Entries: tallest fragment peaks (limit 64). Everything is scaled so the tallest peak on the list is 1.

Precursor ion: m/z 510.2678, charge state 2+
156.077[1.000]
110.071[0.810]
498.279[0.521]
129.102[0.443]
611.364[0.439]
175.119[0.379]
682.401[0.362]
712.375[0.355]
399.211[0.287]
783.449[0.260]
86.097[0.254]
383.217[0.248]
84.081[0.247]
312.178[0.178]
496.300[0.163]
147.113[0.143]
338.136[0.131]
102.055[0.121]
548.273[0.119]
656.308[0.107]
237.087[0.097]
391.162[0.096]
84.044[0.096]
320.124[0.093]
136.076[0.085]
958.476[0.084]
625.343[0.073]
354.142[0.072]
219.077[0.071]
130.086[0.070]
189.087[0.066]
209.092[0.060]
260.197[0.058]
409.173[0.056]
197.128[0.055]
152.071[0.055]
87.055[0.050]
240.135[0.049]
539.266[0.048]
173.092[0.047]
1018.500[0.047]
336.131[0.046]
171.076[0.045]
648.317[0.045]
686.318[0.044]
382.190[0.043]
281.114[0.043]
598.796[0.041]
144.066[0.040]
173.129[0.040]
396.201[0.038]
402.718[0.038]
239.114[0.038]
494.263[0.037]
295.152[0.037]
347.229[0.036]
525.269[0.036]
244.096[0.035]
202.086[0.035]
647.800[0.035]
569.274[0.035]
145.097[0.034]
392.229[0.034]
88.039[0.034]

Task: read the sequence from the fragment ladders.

The precursor's neutral mass is 1018.521 Da, given m/z 510.2678 and charge 2+.

Stepping through the y ions from the C-terminus, beginning from water plus a proton (19.018):
y1 175.119: +156.101 = R
y2 312.178: +137.059 = H
y3 383.217: +71.039 = A
y4 496.300: +113.083 = L/I
y5 625.343: +129.043 = E
y6 712.375: +87.032 = S
Between the last y ion and the whole peptide (MH+): 307.15 = an unassigned stretch

Together the steps give (307.15 Da)SELAHR, with each open stretch written as its mass. Mass does not tell L from I, so L stands for either.

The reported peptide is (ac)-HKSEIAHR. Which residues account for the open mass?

The gap of 307.15 is (ac)-HK, calculated 307.164.
Whole peptide: calculated 1018.531 Da, measured 1018.521.

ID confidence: probable, 90%
What each peak is:
* 84.044 = Imm-E-H2O
* 84.081 = Imm-K-NH3
* 86.097 = Imm-L/I
* 102.055 = Imm-E
* 110.071 = Imm-H
* 175.119 = y1+
* 295.152 = y2-NH3+
* 312.178 = y2+
* 383.217 = y3+
* 496.300 = y4+
* 625.343 = y5+
* 712.375 = y6+